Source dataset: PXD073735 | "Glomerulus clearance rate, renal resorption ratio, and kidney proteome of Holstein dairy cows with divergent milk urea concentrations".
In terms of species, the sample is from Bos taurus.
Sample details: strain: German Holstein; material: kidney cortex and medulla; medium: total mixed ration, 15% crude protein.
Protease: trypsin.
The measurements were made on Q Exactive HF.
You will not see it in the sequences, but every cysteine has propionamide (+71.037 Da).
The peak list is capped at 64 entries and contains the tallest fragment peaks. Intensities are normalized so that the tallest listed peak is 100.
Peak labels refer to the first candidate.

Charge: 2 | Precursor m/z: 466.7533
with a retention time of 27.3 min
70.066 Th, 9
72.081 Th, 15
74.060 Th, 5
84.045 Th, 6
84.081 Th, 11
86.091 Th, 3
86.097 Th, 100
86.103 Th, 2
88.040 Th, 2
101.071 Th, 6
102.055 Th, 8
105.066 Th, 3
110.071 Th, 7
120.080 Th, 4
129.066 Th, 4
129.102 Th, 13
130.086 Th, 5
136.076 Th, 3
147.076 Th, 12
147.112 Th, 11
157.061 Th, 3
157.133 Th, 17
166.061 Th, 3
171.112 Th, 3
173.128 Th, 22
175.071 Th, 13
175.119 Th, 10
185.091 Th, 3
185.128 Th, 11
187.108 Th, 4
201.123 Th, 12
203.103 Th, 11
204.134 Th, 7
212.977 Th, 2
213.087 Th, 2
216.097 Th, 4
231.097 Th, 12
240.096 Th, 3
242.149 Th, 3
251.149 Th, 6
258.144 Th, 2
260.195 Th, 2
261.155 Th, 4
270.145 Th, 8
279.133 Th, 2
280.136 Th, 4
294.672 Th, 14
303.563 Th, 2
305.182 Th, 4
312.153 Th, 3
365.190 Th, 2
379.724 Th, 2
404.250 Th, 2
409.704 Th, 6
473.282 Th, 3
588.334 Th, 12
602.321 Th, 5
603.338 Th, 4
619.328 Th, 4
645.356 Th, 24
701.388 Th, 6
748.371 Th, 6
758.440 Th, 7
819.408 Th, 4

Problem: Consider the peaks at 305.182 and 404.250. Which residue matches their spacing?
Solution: Peak-to-peak difference 99.068; matches valine (V), residue mass 99.068.

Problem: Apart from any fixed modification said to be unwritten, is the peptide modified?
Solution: No reportable modification.

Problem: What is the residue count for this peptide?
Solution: Residue count: 10.

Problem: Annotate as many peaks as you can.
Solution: 147.112 is y1 | 305.182 is y3 | 404.250 is y4 | 588.334 is y6 | 294.672 is y6 2+ | 645.356 is y7 | 758.440 is y8 | 379.724 is y8 2+ | 175.071 is b2 | 129.102 is y1-H2O | 130.086 is y1-NH3 | 201.123 is y2-NH3 | 157.061 is b2-H2O | 270.145 is b3-H2O | 147.076 is a2 | 171.112 is int(LG) | 185.091 is int(PS) | 187.108 is int(SV) | 258.144 is int(SLG) | 70.066 is P immonium | 72.081 is V immonium | 84.081 is K-NH3 immonium | 86.097 is L/I immonium

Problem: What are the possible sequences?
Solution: SSLGPSVSAK
Conf.: 90%

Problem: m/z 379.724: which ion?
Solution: At m/z 379.724 the ion is y8 2+, which denotes the last 8 residues (LGPSVSAK), charge 2+.

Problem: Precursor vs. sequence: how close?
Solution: Calculation gives m/z 466.7560, hence an error of -5.8 ppm.